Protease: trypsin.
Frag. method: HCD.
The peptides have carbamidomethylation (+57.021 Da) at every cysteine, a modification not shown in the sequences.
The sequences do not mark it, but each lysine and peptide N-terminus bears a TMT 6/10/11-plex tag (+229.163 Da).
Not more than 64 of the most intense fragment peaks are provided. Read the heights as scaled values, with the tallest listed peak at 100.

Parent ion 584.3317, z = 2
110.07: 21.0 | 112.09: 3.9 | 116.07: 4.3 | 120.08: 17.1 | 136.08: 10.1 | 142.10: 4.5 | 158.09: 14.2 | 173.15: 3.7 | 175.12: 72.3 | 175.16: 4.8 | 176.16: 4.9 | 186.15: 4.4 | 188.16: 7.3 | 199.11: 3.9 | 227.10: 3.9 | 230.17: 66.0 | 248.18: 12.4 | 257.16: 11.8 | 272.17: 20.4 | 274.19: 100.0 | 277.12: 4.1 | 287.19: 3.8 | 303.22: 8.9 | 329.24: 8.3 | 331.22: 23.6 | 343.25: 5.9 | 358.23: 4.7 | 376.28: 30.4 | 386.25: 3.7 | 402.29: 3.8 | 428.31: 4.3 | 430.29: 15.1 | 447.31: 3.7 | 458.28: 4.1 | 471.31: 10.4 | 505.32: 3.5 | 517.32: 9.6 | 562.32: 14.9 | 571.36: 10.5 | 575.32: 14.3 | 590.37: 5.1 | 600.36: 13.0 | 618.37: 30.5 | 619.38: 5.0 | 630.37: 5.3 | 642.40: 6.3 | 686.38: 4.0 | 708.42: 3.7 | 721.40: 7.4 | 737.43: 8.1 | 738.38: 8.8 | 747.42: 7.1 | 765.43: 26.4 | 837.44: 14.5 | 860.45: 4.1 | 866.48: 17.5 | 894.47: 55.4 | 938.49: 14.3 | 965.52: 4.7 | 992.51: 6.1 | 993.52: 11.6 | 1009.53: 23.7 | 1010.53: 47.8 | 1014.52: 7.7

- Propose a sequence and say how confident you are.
  TVSTFEVR
Assignment confidence: near certain

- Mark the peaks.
  112.09 is imm. R-NH3 | 120.08 is imm. F | 158.09 is y1-NH3 | 175.12 is y1 | 230.17 is cleaved tag | 257.16 is y2-NH3 | 274.19 is y2 | 277.12 is internal FE | 303.22 is a1 | 331.22 is b1 | 402.29 is a2 | 430.29 is b2 | 517.32 is b3 | 575.32 is precursor-H2O^2+ | 590.37 is a4 | 600.36 is b4-H2O | 618.37 is b4 | 737.43 is a5 | 738.38 is y6 | 747.42 is b5-H2O | 765.43 is b5 | 837.44 is y7 | 866.48 is a6 | 894.47 is b6